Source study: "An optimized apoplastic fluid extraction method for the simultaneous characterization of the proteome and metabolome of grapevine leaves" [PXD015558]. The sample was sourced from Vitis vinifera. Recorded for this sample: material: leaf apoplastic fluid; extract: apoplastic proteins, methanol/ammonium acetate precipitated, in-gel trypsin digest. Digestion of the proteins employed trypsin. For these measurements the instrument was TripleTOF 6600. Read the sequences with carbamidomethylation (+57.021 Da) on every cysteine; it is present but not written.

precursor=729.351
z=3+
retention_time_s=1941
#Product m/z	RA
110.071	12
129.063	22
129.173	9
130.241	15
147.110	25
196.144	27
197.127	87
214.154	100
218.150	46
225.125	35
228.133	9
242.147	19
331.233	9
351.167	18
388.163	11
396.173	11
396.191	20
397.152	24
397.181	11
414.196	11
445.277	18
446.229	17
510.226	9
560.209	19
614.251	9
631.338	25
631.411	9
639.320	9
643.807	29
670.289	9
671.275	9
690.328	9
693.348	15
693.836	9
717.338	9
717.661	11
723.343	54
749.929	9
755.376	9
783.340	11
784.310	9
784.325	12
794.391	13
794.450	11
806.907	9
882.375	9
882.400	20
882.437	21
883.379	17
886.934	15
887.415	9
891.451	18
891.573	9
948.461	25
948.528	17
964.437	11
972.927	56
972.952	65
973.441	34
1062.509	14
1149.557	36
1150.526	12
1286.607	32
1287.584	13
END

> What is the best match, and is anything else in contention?
#1 QIGDCNLVHSNGPYGENLAK	0.99

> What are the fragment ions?
147.110 is y(1) +K, 218.150 is y(2) +A, 331.233 is y(3) +L, 445.277 is y(4) +N, 631.338 is y(6) +GE, 794.391 is y(7) +Y, 891.451 is y(8) +P, 446.229 is y(8)++, 948.461 is y(9) +G, 1062.509 is y(10) +N, 1149.557 is y(11) +S, 1286.607 is y(12) +H, 643.807 is y(12)++, 693.348 is y(13)++ +V, 806.907 is y(15)++ +NL, 886.934 is y(16)++ +C, 972.952 is y(18)++ +GD, 242.147 is b(2) +QI, 414.196 is b(4) +GD, 964.437 is y(18)-NH3++, 225.125 is b(2)-NH3, 396.191 is b(4)-H2O, 397.181 is b(4)-NH3, 783.340 is b(7)-H2O, 784.325 is b(7)-NH3, 882.400 is b(8)-H2O, 883.379 is b(8)-NH3, 510.226 is b(9)-H2O++, 214.154 is a(2), 723.343 is precursor-H2O+++, 228.133 is internal NL, 388.163 is internal CNL, 110.071 is imm H, 973.441 is y(18)++ iso1

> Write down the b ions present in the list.
b2 and b4.

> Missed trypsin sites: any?
Zero missed sites.

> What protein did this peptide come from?
SCP domain-containing protein (VitviT2T_003826, A0ABY9BN83), residues 65 to 84 (shared; other genes: 2).

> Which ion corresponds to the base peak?
Peak at m/z 214.154, assigned a(2): the first 2 residues (QI), charge 1+, minus CO.